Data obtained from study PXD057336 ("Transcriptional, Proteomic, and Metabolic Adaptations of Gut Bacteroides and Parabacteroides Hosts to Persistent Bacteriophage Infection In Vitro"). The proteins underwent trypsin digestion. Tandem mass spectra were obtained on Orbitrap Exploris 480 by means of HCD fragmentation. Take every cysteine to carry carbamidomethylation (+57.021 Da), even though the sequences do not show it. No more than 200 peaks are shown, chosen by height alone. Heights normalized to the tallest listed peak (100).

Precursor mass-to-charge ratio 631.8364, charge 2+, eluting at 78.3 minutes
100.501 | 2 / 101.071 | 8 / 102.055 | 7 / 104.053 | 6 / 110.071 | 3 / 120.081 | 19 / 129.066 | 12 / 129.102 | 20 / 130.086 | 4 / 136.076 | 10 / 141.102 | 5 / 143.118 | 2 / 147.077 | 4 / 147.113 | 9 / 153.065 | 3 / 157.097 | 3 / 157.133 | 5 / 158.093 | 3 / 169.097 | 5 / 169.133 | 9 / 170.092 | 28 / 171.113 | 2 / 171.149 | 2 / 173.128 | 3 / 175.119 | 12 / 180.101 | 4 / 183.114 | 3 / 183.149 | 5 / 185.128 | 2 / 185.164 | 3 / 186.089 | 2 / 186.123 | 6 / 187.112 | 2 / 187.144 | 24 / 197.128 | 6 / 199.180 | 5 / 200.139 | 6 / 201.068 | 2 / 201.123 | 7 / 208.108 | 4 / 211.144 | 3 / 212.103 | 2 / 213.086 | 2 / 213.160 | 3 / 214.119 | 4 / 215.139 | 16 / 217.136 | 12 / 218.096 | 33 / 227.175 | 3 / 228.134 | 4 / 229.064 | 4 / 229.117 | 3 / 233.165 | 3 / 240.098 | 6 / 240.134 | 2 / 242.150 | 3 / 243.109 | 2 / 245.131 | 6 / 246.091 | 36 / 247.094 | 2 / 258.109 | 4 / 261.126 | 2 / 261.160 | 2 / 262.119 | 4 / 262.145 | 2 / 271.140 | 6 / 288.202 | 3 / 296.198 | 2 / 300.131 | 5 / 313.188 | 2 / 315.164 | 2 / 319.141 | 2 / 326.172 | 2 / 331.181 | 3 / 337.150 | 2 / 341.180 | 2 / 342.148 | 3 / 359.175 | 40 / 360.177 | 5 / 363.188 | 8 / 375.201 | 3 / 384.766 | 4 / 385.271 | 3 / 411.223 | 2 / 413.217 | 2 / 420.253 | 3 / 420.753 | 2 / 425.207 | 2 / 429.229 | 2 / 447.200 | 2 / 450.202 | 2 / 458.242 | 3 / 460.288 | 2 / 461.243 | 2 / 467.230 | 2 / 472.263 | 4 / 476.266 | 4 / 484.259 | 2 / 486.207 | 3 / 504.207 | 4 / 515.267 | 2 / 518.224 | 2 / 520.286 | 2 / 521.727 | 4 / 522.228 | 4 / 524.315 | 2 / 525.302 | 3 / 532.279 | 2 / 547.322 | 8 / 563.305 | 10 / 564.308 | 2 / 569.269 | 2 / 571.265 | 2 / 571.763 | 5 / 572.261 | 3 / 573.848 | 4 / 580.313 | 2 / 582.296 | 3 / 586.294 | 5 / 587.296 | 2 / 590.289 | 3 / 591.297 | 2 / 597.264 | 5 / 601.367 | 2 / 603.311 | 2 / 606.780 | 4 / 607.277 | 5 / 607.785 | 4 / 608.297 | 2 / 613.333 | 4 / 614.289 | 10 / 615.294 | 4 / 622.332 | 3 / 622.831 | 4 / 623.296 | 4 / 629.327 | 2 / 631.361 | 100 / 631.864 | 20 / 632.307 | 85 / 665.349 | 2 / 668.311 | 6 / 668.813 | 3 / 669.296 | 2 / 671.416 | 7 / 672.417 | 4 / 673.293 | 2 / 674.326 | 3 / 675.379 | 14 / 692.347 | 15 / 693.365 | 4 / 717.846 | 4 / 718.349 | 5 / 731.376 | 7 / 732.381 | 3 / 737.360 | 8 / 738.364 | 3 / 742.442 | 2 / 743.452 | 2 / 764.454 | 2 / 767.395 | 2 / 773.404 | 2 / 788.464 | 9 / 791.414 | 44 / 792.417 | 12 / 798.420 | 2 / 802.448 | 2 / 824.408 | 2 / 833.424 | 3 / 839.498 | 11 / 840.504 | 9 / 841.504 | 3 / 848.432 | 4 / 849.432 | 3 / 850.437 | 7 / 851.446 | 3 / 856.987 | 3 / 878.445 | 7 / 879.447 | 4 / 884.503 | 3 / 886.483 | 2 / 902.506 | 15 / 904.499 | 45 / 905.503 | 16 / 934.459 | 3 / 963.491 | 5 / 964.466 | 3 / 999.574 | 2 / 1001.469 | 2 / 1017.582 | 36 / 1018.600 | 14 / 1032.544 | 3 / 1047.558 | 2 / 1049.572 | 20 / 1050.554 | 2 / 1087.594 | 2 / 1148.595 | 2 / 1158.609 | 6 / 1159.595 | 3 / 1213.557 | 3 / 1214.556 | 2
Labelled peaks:
  147.113 y1
  363.188 y3
  563.305 y5
  692.347 y6
  791.414 y7
  904.499 y8
  1017.582 y9
  246.091 b2
  359.175 b3
  472.263 b4
  129.102 y1-18
  130.086 y1-17
  773.404 y7-18
  886.483 y8-18
  999.574 y9-18
  229.064 b2-17
  342.148 b3-17
  218.096 a2
  331.181 a3
  622.831 precursor-18^2
  102.055 imm E
  104.053 imm M
  247.094 b2+i
  360.177 b3+i
  564.308 y5+i
  792.417 y7+i
  905.503 y8+i
Likeliest peptide: NMLIVESLTDK
Est. probability: 0.99
Modified residues: none; Calculated mass: 1261.6588 Da; Mass error: -0.4 ppm; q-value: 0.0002; Residues whose order the peaks leave open: N1-M2, S7-L8, T9-D10
Probable second peptide in the scan: TLFNLQSTIAR, charge 2, m/z 632.36; its peaks: y1 175.119, b2 215.139, y4 460.288, y5 547.322, y6 675.379, y7 788.464, y8 902.506, y9 1049.572